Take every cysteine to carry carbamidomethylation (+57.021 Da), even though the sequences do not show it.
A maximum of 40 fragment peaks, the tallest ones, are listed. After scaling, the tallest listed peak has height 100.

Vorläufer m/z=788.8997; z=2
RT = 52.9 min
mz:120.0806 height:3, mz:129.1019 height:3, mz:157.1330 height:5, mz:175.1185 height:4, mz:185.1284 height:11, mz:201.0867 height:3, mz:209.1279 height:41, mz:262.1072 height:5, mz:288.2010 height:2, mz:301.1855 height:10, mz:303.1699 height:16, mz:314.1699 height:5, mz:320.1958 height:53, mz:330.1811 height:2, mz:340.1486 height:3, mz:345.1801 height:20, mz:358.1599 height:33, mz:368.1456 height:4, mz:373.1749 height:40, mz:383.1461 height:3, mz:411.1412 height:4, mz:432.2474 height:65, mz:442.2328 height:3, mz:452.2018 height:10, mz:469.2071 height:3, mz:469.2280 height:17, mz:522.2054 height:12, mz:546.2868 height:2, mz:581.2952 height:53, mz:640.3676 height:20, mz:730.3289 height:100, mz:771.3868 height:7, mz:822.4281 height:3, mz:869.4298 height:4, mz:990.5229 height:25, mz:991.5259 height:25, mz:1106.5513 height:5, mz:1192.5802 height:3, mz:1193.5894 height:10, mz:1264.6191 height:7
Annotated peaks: y1 = 175.1185, y2 = 288.2010, y4 = 546.2868, y6 = 822.4281, y8 = 990.5229, y10 = 1192.5802, b2 = 185.1284, b3 = 314.1699, a2 = 157.1330, y8 13C = 991.5259
Suggested sequence: LAEASDPAYLEEIR
P(correct): 0.85
Not ruled out: none found
PTMs: none | Chemical formula: C69H109N17O25 | Calculated mass: 1575.7781 Da | Precursor error: +4.3 ppm | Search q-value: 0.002 | Source protein: Nuclear segregation protein (SMACR_01685, A0A8S9A1Y0) | Precursor neutral mass: 1575.785 Da | Termini: one end was not made by the enzyme

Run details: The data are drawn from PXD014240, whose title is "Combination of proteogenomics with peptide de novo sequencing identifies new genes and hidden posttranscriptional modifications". Taxonomy: Sordaria macrospora. Experimental condition: strain: R19027 (wild type); genotype: wild type; genome: PRJNA391581; material: mycelium; time: 7 days; medium: BMM liquid medium; method: trypsin digestion, pH 8. The enzyme used for digestion was trypsin.